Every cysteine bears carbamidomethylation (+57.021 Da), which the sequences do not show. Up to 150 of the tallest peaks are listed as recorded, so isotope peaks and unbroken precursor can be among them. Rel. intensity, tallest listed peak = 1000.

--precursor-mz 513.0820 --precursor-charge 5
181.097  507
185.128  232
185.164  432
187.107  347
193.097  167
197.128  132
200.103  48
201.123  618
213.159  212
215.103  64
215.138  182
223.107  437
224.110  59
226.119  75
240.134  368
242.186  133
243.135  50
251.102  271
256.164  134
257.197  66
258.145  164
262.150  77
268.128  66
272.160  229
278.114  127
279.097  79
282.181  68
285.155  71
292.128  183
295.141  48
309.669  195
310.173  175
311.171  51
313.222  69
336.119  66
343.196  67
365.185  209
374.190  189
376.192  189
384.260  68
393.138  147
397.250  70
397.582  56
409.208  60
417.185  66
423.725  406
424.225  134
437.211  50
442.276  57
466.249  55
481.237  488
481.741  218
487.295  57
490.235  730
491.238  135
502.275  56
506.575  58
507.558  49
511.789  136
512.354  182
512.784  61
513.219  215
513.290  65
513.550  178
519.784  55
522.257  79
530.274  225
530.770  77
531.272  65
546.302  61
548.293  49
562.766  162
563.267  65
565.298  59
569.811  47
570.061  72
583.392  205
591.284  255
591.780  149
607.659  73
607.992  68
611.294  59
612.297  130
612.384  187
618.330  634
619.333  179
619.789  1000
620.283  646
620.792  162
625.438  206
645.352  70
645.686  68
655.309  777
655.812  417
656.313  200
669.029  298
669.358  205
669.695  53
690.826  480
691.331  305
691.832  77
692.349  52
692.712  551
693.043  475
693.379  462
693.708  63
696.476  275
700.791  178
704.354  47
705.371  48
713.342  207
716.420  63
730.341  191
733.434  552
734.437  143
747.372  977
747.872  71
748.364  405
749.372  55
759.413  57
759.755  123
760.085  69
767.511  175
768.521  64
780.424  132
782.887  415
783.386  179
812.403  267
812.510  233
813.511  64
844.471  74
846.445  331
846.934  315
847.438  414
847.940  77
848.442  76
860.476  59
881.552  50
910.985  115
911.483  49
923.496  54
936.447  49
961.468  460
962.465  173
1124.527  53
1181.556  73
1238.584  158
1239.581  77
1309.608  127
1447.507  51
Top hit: NGLSLAALKKALAAGGYDVEKNNSR picked at isotope +1
How sure: high
Mods: none; Chemical formula: C110H186N34O36; Theoretical neutral mass: 2559.3769 Da; Matched intensity: 65%; Backbone bonds with an ion: 19 of 24; Protein match: Histone H1.5 (H1-5, P16401); Location: 58-82; Taxon: Homo sapiens; Measured neutral mass: 2560.374 Da (M+1 peak)
Annotated peaks: int(LA) 185.128 | int(DV-CO) 187.107 | int(AAG) 200.103 | int(LS) 201.123 | int(DV) 215.103 | int(EK-H2O) 240.134 | int(LK) 242.186 | int(YD-CO) 251.102 | int(LAA) 256.164 | int(KK) 257.197 | int(EK) 258.145 | y2 262.150 | b3-NH3 268.128 | int(SLA) 272.160 | int(GGY) 278.114 | int(YD) 279.097 | b3 285.155 | y5²⁺ 309.669 | y5²⁺+i 310.173 | int(ALK) 313.222 | int(GYD) 336.119 | int(SLAA) 343.196 | y6-H2O²⁺ 365.185 | y6²⁺ 374.190 | y3 376.192 | int(AALK) 384.260 | int(GGYD) 393.138 | y7²⁺ 423.725 | y7²⁺+i 424.225 | y12³⁺ 437.211 | y8²⁺ 481.237 | y8²⁺+i 481.741 | y4 490.235 | y4+i 491.238 | y15³⁺ 522.257 | y9²⁺ 562.766 | y9²⁺+i 563.267 | y10²⁺ 591.284 | y10²⁺+i 591.780 | y17³⁺ 607.659 | y17³⁺+i 607.992 | y5 618.330 | y5+i 619.333 | y11²⁺ 619.789 | y18³⁺ 645.352 | y18³⁺+i 645.686 | y12²⁺ 655.309 | y12²⁺+i 655.812 | y12²⁺+2i 656.313 | y19³⁺ 669.029 | y19³⁺+i 669.358 | y19³⁺+2i 669.695 | y13²⁺ 690.826 | y13²⁺+i 691.331 | y13²⁺+2i 691.832 | y20³⁺ 692.712 | y20³⁺+i 693.043 | y20³⁺+2i 693.379 | y20³⁺+3i 693.708 | y6-NH3 730.341 | y6 747.372 | y22³⁺ 759.413 | y15²⁺ 782.887 | y15²⁺+i 783.386 | y7 846.445 | y16²⁺ 846.934 | y16²⁺+i 847.438 | y16²⁺+2i 847.940 | y16²⁺+3i 848.442 | y17²⁺ 910.985 | y17²⁺+i 911.483 | y8 961.468 | y8+i 962.465 | y9 1124.527 | y10 1181.556 | y11 1238.584 | y11+i 1239.581 | y12 1309.608

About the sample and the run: Sample organism: Homo sapiens. Sample details: clinical group: rheumatoid arthritis; material: CD4+ T cells; method: LC-MS/MS Q Exactive. The proteins were cleaved with trypsin. Peptides were fragmented with HCD.